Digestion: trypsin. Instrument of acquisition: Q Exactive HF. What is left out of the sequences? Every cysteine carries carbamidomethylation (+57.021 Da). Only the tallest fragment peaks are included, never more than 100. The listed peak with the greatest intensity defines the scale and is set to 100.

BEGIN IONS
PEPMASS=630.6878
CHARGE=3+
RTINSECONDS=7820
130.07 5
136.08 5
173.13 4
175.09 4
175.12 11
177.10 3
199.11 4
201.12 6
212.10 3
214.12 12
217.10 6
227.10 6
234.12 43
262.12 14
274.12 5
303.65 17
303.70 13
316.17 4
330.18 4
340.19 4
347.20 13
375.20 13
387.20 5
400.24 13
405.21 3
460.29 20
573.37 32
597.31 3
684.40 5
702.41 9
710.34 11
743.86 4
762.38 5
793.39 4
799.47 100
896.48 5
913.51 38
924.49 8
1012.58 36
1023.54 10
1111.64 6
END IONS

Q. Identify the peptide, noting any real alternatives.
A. NFLGFSLVVNPELLTAR (0.99)

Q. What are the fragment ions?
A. 173.13 (int SL-CO), 175.12 (y1), 199.11 (int PE-CO), 201.12 (int SL), 212.10 (int NP), 214.12 (int VN), 227.10 (int PE), 234.12 (a2), 262.12 (b2), 330.18 (y3-NH3), 340.19 (int PEL), 347.20 (y3), 375.20 (b3), 400.24 (y7^2+), 405.21 (int LGFS), 460.29 (y4), 573.37 (y5), 684.40 (y6-H2O), 702.41 (y6), 762.38 (b7-NH3), 799.47 (y7), 896.48 (y8-NH3), 913.51 (y8), 1012.58 (y9), 1111.64 (y10)

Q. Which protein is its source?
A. Trk system potassium uptake protein TrkA (trkA, A0AAX1K2F9), residues 112 to 128.

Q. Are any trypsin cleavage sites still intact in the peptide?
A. Missed sites: 0.

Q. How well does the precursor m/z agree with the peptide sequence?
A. The theoretical m/z is 630.6876, which gives an error of +0.3 ppm.